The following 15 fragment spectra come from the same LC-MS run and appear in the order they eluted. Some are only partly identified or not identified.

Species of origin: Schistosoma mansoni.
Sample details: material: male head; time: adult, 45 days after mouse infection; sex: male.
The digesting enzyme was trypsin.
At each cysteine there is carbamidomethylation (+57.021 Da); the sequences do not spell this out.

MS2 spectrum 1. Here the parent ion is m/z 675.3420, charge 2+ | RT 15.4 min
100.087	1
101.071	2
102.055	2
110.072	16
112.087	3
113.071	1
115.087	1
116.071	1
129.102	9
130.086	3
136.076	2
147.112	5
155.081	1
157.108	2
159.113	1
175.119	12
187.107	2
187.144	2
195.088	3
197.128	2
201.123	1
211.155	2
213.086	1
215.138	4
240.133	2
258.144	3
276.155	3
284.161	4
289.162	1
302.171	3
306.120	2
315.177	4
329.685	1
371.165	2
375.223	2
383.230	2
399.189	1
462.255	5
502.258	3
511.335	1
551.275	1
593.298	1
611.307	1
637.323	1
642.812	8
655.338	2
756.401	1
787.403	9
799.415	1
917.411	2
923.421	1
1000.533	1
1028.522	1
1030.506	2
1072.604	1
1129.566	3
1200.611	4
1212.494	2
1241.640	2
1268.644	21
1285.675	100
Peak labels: 175.119 -> y1 +R | 511.335 -> b5 | 799.415 -> b7 +CQ | 1028.522 -> b9 +TQ | 157.108 -> y1-H2O | 1030.506 -> y9-CH4SO | 1000.533 -> a9 | 101.071 -> imm(Q) | 112.087 -> imm(R-NH3)
Ranked matches:
1. RVIAACQTQM[+15.9949]R (0.90)

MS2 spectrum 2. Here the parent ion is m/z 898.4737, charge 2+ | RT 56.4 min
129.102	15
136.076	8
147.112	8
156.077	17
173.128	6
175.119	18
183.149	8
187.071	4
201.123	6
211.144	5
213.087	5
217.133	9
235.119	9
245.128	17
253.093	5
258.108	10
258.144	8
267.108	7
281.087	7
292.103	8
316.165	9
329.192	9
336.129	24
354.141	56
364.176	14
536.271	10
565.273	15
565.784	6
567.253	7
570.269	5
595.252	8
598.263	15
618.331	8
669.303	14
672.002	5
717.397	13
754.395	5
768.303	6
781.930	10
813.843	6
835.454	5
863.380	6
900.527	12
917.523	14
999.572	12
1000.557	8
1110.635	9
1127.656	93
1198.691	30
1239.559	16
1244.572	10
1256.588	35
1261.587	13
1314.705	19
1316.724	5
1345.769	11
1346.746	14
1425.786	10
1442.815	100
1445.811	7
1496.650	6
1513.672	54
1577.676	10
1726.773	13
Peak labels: 147.112 -> y1 +K | 618.331 -> y5 | 717.397 -> y6 +V | 917.523 -> y8 +TV | 1127.656 -> y10 +PI | 1198.691 -> y11 +A | 1345.769 -> y12 +F | 1442.815 -> y13 +P | 354.141 -> b3 +TDH | 598.263 -> b5 +PF | 669.303 -> b6 +A | 129.102 -> y1-H2O | 1110.635 -> y10-NH3 | 1425.786 -> y13-NH3 | 781.930 -> y14-NH3 2+ | 336.129 -> b3-H2O | 570.269 -> a5 | 173.128 -> internal TV-CO | 183.149 -> internal PI-CO | 201.123 -> internal TV | 211.144 -> internal PI | 217.133 -> internal PF-CO | 235.119 -> internal HP | 245.128 -> internal PF | 253.093 -> internal DH | 316.165 -> internal PFA
Ranked matches:
1. TDHPFAPITVVSNNRK (0.99)
Probable second peptide in the scan: ADAAEHM[+15.9949]YPDGPDDNGNM[+15.9949]FERPGR/3 at m/z 898.70, with 175.119 -> y1 | 187.071 -> b2 | 258.108 -> b3 | 329.192 -> y3 | 595.252 -> b6 | 1577.676 -> y14

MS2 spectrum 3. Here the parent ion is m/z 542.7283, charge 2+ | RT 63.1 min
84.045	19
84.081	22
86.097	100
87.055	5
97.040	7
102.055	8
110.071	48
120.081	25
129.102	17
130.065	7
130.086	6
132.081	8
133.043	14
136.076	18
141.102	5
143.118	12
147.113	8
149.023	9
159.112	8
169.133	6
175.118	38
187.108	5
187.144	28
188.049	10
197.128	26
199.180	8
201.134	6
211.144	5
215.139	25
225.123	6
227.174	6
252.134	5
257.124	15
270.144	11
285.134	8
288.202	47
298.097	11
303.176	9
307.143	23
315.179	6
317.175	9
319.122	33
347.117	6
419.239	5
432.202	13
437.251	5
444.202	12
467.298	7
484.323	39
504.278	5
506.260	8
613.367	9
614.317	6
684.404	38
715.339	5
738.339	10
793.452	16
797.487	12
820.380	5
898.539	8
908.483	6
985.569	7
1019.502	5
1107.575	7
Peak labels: 147.113 -> y1 +K | 307.143 -> y2 +C | 444.202 -> y3 +H | 738.339 -> y5 +FF | 347.117 -> b2 +CW | 129.102 -> y1-H2O | 130.086 -> y1-NH3 | 133.043 -> a1 | 319.122 -> a2 | 432.202 -> internal FFH | 84.081 -> imm(K-NH3) | 110.071 -> imm(H) | 120.081 -> imm(F)
Ranked matches:
1. CWFFHCK (0.98)
Probable second peptide in the scan: VSTLAEPLVR/2 at m/z 542.82, with 175.118 -> y1 | 187.108 -> b2 | 484.323 -> y4 | 613.367 -> y5 | 684.404 -> y6 | 797.487 -> y7 | 898.539 -> y8 | 985.569 -> y9

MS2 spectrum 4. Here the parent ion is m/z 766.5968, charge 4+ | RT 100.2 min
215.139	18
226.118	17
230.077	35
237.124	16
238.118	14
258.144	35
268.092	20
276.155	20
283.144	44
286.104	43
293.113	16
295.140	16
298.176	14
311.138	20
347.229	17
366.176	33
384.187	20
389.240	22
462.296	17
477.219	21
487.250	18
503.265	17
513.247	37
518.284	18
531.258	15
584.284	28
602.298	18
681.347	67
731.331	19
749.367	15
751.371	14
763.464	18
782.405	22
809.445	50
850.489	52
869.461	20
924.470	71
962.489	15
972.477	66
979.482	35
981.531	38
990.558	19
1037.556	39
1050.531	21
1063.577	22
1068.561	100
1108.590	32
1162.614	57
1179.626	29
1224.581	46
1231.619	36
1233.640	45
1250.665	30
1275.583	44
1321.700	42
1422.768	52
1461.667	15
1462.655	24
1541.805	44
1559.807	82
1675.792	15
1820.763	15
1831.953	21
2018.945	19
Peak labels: 276.155 -> y2 +EK | 389.240 -> y3 +I | 518.284 -> y4 +E | 681.347 -> y5 +Y | 809.445 -> y6 +K | 924.470 -> y7 +D | 1037.556 -> y8 +L | 1108.590 -> y9 +A | 1179.626 -> y10 +A | 1250.665 -> y11 +A | 1321.700 -> y12 +A | 1559.807 -> y14 +HT | 293.113 -> b5 2+ | 258.144 -> y2-H2O | 1162.614 -> y10-NH3 | 1233.640 -> y11-NH3 | 1541.805 -> y14-H2O | 1820.763 -> b17-CH4SO
Ranked matches:
1. NADM[+15.9949]HEDM[+15.9949]QETAVHTAAAALDKYEIEK (0.99)

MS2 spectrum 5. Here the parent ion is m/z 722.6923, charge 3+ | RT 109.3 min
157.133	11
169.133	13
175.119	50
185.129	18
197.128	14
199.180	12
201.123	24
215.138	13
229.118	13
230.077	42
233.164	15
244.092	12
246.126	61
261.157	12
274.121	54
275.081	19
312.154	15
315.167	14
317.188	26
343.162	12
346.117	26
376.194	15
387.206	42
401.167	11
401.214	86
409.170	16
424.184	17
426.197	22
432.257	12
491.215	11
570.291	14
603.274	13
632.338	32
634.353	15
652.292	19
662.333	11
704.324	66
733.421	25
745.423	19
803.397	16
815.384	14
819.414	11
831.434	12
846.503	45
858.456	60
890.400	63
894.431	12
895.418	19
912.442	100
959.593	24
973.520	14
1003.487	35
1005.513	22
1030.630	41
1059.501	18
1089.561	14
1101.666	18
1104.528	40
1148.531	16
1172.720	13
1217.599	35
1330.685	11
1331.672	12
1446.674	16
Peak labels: 175.119 -> y1 +R | 432.257 -> y3 +KE | 632.338 -> y5 +AE | 745.423 -> y6 +L | 1217.599 -> y10 | 1330.685 -> y11 +L | 803.397 -> b14 2+
Ranked matches:
1. LQNEVDHLEDDLLAEKER (0.90)

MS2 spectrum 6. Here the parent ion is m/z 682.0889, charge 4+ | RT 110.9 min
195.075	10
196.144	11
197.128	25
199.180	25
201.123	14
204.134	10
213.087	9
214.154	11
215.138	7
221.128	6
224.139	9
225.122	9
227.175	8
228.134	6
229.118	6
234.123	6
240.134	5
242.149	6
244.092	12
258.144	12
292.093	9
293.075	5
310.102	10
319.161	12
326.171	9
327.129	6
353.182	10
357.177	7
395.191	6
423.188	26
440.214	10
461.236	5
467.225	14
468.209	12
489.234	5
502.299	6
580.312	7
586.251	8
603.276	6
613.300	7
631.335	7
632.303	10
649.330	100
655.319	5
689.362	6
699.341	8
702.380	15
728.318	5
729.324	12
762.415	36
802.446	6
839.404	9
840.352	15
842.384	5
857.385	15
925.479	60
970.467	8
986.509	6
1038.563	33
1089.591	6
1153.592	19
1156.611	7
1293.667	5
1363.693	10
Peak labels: 502.299 -> y4 | 631.335 -> y5 +E | 702.380 -> y6 +A | 986.509 -> y8 +FH | 1156.611 -> y10 +GL | 1293.667 -> y11 +H | 242.149 -> b2 +QL | 258.144 -> y2-NH3 | 689.362 -> y12-NH3 2+ | 224.139 -> b2-H2O | 225.122 -> b2-NH3 | 353.182 -> b3-NH3 | 467.225 -> b4-H2O | 468.209 -> b4-NH3 | 580.312 -> b5-H2O | 214.154 -> a2
Ranked matches:
1. QLQDLFDNDKNTHGLFHAELNQK (0.90)
Probable second peptide in the scan: NPDLYIPVYDR/2 at m/z 682.84, with 327.129 -> b3 | 440.214 -> b4 | 603.276 -> b5 | 649.330 -> y5 | 762.415 -> y6 | 925.479 -> y7 | 1038.563 -> y8 | 1153.592 -> y9

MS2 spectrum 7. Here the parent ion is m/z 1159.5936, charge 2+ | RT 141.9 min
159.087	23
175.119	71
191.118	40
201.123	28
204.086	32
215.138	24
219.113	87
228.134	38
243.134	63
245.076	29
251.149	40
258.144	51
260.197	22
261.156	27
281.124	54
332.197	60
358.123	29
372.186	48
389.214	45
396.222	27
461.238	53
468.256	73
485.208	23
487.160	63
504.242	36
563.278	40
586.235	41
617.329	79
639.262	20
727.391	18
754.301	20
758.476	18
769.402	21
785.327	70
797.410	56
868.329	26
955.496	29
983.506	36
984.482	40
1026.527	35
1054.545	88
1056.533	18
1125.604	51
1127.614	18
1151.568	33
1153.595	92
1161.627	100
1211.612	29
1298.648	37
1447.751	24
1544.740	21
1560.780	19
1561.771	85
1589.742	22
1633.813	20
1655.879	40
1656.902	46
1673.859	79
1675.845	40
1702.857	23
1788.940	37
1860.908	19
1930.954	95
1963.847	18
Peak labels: 389.214 -> y3 +NQK | 504.242 -> y4 +D | 617.329 -> y5 +L | 468.256 -> b4 | 797.410 -> b7 +ETV | 983.506 -> b8 +W | 1054.545 -> b9 +A | 1153.595 -> b10 +V | 258.144 -> y2-NH3 | 372.186 -> y3-NH3 | 955.496 -> a8 | 1125.604 -> a10 | 228.134 -> internal AVG
Ranked matches:
1. RVPDETVWAVGSQYILDNQK (0.90)

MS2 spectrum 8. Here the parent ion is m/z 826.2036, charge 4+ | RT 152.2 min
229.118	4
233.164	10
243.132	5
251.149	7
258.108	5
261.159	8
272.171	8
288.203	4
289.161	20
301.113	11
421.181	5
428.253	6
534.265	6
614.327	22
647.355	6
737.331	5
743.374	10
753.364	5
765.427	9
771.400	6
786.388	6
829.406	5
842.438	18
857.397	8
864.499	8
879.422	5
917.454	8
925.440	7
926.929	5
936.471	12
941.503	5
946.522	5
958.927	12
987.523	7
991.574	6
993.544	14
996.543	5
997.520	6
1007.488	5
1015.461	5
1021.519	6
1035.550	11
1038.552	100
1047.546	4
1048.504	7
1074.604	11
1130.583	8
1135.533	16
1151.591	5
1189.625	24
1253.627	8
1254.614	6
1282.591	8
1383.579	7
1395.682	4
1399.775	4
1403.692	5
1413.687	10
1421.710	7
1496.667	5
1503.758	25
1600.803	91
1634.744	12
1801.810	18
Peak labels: 765.427 -> y7 | 864.499 -> y8 +V | 993.544 -> y9 +E | 1130.583 -> y10 +H | 1503.758 -> y13 +PEF | 1600.803 -> y14 +P | 534.265 -> y14 3+ | 289.161 -> y5-H2O 2+ | 743.374 -> y13-H2O 2+ | 428.253 -> internal LSQV
Ranked matches:
1. KPIHDKLEILSLSQVPPEFHEVGILSGYR (0.60)

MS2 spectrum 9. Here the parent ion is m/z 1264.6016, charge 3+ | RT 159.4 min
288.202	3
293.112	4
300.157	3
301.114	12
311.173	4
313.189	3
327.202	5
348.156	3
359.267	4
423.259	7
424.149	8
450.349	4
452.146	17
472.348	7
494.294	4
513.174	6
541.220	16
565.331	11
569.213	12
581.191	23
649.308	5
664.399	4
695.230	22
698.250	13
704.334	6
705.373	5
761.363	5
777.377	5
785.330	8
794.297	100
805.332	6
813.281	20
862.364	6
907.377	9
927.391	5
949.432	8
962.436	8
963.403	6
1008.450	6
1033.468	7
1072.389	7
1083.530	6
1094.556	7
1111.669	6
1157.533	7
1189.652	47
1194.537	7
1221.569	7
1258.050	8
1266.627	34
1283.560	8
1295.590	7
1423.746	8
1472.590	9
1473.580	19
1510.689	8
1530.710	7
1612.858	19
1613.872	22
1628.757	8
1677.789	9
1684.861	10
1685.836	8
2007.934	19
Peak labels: 423.259 -> y3 +YIK | 494.294 -> y4 +A | 565.331 -> y5 +A | 664.399 -> y6 +V | 1684.861 -> y14 | 301.114 -> b3 +NAD | 569.213 -> b5 +MH | 698.250 -> b6 +E | 813.281 -> b7 +D | 1072.389 -> b9 +MQ | 1472.590 -> b13 | 805.332 -> b14 2+ +H | 1423.746 -> y12-H2O | 541.220 -> a5
Ranked matches:
1. NADMHEDMQETAVHTAAAALDKYEIEKDVAAYIK (0.90)

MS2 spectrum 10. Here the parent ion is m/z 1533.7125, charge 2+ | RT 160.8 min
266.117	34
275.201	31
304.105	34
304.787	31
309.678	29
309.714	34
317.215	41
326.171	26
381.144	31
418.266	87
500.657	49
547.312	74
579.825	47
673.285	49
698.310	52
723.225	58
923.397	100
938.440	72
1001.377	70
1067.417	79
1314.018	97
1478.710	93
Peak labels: 317.215 -> y3 +GIK | 418.266 -> y4 +T | 547.312 -> y5 +E | 673.285 -> b6 | 1067.417 -> b10-NH3
Ranked matches:
1. M[+15.9949]MSGIHQDAPDFIEMSTEQEILETGIK (0.50)
2. MM[+15.9949]SGIHQDAPDFIEMSTEQEILETGIK (0.10)

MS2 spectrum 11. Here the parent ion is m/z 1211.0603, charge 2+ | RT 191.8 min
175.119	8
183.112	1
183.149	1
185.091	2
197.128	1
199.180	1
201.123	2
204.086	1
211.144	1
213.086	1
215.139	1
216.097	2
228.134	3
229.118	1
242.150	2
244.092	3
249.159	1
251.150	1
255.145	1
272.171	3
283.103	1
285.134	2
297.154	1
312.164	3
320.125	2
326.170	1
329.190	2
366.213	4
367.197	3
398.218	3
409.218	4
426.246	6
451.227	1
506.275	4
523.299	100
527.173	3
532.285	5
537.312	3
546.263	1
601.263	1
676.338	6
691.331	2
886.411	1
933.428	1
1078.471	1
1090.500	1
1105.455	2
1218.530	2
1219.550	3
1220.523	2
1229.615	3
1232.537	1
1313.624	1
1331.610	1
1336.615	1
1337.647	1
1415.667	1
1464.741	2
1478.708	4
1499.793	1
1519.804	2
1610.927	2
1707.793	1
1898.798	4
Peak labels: 175.119 -> y1 +R | 329.190 -> y3 +PG | 426.246 -> y4 +P | 523.299 -> y5 +P | 1090.500 -> y10 | 1105.455 -> b9 | 1218.530 -> b10 +L | 1331.610 -> b11 +L | 1898.798 -> b16 | 312.164 -> y3-NH3 | 409.218 -> y4-NH3 | 506.275 -> y5-NH3 | 283.103 -> b3-H2O | 527.173 -> b5-H2O | 601.263 -> b10-NH3 2+ | 1313.624 -> b11-H2O | 1415.667 -> b12-NH3 | 185.091 -> internal DP-CO | 197.128 -> internal LT-H2O | 213.086 -> internal DP | 215.139 -> internal LT | 216.097 -> internal NE-CO | 244.092 -> internal NE | 251.150 -> internal HL | 285.134 -> internal FH | 398.218 -> internal IFH
Ranked matches:
1. EGNEDYIFHLLTGYMDPPPGR (0.90)

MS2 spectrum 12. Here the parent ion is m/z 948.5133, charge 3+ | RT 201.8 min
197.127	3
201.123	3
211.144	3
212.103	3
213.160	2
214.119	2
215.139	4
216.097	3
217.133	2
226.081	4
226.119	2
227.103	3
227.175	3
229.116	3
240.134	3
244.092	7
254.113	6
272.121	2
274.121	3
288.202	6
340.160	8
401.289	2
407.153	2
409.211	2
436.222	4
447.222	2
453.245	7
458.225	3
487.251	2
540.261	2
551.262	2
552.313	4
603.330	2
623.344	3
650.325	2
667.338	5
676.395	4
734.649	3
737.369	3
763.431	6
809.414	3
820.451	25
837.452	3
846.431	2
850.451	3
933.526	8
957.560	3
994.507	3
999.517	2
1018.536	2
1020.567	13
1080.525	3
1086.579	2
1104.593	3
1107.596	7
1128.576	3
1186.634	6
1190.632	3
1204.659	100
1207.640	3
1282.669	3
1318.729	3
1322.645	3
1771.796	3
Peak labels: 288.202 -> y2 +IR | 401.289 -> y3 +I | 676.395 -> y6 +SST | 763.431 -> y7 +S | 820.451 -> y8 +G | 933.526 -> y9 +L | 1020.567 -> y10 +S | 1107.596 -> y11 +S | 1204.659 -> y12 +P | 623.344 -> b6 | 1186.634 -> y12-H2O | 197.127 -> internal TI-H2O | 201.123 -> internal SL | 211.144 -> internal LP | 212.103 -> internal PN | 213.160 -> internal LV | 214.119 -> internal VN | 215.139 -> internal TI | 216.097 -> internal NE-CO | 226.081 -> internal NE-H2O | 227.175 -> internal LL | 244.092 -> internal NE | 254.113 -> internal PSS-H2O | 272.121 -> internal PSS | 340.160 -> internal PNQ | 407.153 -> internal NEY | 453.245 -> internal LPNQ | 552.313 -> internal PNQLV | 667.338 -> internal PNQLVD
Ranked matches:
1. GLLPNQLVDAVNEYLPSSLGSSSTIIR (0.90)

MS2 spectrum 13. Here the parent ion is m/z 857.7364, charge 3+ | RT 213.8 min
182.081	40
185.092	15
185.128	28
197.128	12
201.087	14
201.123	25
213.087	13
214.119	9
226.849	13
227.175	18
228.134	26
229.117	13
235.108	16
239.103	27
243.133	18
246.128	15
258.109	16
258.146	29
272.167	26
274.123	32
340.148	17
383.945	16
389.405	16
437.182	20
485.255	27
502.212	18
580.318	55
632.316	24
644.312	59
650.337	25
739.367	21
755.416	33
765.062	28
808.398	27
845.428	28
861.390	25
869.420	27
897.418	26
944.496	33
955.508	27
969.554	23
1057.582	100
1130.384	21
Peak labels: 485.255 -> y3 +YFR | 243.133 -> y3 2+ | 632.316 -> y4 +F | 845.428 -> y6 +NV | 944.496 -> y7 +V | 1057.582 -> y8 +L
Ranked matches:
1. FFM[+15.9949]DDIPDDTGMILVNVFYFR (0.45)
2. FFMDDIPDDTGM[+15.9949]ILVNVFYFR (0.45)

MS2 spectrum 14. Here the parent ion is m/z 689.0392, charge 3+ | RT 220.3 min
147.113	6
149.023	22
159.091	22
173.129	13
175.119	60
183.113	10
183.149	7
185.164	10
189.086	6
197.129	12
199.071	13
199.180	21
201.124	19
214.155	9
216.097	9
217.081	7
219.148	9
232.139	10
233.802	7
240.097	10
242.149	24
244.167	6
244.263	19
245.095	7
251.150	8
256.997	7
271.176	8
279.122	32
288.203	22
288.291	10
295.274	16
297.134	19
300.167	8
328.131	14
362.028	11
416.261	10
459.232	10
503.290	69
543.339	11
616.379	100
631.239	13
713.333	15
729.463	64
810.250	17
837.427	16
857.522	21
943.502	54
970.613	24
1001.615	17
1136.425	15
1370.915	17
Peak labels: 175.119 -> y1 +R | 288.203 -> y2 +L | 416.261 -> y3 +Q | 503.290 -> y4 +S | 616.379 -> y5 +L | 729.463 -> y6 +I | 857.522 -> y7 +Q | 970.613 -> y8 +L | 217.081 -> b2 +DT | 271.176 -> y2-NH3 | 199.071 -> b2-H2O | 631.239 -> b6-H2O | 189.086 -> a2 | 173.129 -> internal LS-CO | 183.113 -> internal LS-H2O | 201.124 -> internal LS | 214.155 -> internal LQ-CO | 216.097 -> internal SQ | 242.149 -> internal LQ | 245.095 -> internal PM[+15.9949]
Ranked matches:
1. DTSPM[+15.9949]TLSFVLQILSQLR (0.99)

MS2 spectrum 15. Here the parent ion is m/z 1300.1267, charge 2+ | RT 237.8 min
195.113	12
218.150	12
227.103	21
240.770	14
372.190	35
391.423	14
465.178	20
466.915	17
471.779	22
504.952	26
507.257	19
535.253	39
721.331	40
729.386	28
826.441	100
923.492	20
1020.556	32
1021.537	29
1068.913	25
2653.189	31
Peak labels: 729.386 -> y6 | 826.441 -> y7 +P | 923.492 -> y8 +P | 1020.556 -> y9 +P | 372.190 -> b3 +[-17.0265]-QLF | 535.253 -> b4 +Y | 721.331 -> b5 +W | 507.257 -> a4 | 195.113 -> internal PP | 227.103 -> internal PE | 465.178 -> internal YWD
Ranked matches:
1. [-17.0265]-QLFYWDALGEFPEPPPPPIQFQ (0.90)